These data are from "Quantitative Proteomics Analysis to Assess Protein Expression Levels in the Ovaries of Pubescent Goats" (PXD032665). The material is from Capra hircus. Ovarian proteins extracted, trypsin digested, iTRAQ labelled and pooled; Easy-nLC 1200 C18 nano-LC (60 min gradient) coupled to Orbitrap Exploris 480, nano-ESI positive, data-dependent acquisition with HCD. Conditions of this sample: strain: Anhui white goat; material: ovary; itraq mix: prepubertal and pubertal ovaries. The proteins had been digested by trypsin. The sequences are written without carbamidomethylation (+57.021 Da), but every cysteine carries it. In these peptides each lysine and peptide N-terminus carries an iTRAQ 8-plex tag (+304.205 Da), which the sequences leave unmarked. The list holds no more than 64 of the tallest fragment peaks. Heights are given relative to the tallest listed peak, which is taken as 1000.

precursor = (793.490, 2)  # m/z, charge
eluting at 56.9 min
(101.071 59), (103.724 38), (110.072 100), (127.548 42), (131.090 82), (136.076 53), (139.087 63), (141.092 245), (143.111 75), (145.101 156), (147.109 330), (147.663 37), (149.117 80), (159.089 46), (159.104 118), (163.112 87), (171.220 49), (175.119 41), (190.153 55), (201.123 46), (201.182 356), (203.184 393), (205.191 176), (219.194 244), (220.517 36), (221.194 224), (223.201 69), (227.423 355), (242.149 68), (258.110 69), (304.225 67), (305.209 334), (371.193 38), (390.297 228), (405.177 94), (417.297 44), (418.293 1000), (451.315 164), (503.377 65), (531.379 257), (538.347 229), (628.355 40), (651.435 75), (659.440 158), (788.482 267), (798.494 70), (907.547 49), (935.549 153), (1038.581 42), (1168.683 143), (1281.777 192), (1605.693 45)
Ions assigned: 101.071: immonium Q, 305.209: cleaved tag, 371.193: int. IQE, 390.297: a1, 405.177: int. QEF, 418.293: b1, 451.315: y1, 503.377: a2, 531.379: b2, 538.347: y2, 651.435: y3, 659.440: b3, 788.482: b4, 798.494: y4, 907.547: a5, 935.549: b5, 1038.581: y6-17, 1168.683: y7
Match: IIQEFLSK
Assignment confidence: 99%
Mods: only the fixed ones
Molecular formula: C60[13C]14H124N16[15N]2O19
Calculated mass: 1584.9701 Da
Matched intensity: 45%
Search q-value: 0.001
Observed mass: 1584.965 Da
Order not shown by the fragments: none